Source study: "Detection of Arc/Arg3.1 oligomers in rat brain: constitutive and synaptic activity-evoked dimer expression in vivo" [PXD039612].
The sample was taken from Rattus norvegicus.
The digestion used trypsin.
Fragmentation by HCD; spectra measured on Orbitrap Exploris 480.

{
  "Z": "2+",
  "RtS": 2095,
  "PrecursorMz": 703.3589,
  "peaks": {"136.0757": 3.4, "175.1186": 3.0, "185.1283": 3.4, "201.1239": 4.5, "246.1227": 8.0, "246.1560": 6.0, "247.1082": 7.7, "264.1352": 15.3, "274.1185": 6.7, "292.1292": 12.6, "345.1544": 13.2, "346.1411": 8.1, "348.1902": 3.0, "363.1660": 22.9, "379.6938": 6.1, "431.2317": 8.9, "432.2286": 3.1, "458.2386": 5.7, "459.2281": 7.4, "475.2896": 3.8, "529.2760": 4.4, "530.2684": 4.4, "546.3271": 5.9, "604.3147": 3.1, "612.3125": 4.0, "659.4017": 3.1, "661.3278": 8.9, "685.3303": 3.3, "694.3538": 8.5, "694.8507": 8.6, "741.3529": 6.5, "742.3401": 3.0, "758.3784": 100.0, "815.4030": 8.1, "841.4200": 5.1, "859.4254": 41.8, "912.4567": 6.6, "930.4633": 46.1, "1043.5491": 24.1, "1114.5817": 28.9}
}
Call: QYALATPGATGEAR
Confidence in the match: 99%
Chemical formula: C60H96N18O21 | Monoisotopic mass: 1404.6997 Da | Precursor mass error: +2.5 ppm | Intensity explained: 85% | Order not fixed by the main ion series: Q1-Y2, G8-E12
Peaks accounted for: 136.0757: imm Y, 175.1186: y1, 185.1283: internal-AL, 246.1560: y2, 264.1352: a2, 274.1185: b2-H2O, 292.1292: b2, 345.1544: b3-H2O, 346.1411: b3-NH3, 348.1902: internal-YAL, 363.1660: b3, 379.6938: y8²⁺, 458.2386: b4-H2O, 459.2281: b4-NH3, 529.2760: b5-H2O, 661.3278: y7, 694.3538: prec-H2O²⁺, 694.8507: prec-NH3²⁺, 741.3529: y8-NH3, 758.3784: y8, 841.4200: y9-H2O, 859.4254: y9, 912.4567: y10-H2O, 930.4633: y10, 1043.5491: y11, 1114.5817: y12